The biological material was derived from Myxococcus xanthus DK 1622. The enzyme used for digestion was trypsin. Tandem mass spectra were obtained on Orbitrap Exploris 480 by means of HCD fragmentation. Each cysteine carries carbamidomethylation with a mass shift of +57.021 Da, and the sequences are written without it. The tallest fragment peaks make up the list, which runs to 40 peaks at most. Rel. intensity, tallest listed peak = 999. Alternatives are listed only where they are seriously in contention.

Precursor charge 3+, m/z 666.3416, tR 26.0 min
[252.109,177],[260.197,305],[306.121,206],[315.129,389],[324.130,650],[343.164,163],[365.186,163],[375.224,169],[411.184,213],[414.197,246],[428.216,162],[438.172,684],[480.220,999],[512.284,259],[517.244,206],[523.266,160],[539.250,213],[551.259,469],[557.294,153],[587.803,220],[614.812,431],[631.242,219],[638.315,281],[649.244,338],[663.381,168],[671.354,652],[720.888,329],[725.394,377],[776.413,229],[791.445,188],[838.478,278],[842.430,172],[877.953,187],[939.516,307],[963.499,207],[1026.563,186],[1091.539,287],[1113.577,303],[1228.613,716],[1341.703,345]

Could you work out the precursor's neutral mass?
Mass (neutral) 1996.003 Da, computed as (m/z − 1.00728) × 3.

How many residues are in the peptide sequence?
A total of 18 residues.

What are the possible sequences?
ELADQVIDSSTLNVHDLK (very strong, 99%)

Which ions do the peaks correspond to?
260.20 y2, 315.13 int ADQ, 343.16 int DQV, 375.22 y3, 411.18 b4-H2O, 414.20 int ADQV, 428.22 int LADQ, 512.28 y4, 539.25 b5-H2O, 557.29 y10++, 614.81 y11++, 638.32 b6-H2O, 671.35 y12++, 720.89 y13++, 725.39 y6, 776.41 y14-NH3++, 838.48 y7, 842.43 y15++, 877.95 y16++, 939.52 y8, 1026.56 y9, 1228.61 y11, 1341.70 y12

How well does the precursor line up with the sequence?
With a calculated m/z of 666.3444, the error comes to -4.2 ppm.

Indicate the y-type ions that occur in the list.
y2, y3, y4, y6, y7, y8, y9, y10, y11, y12, y13, y15 and y16.

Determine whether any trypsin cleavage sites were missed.
Count: 0.

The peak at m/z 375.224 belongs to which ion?
What appears at m/z 375.224 is y3, namely the last 3 residues (DLK), charge 1+.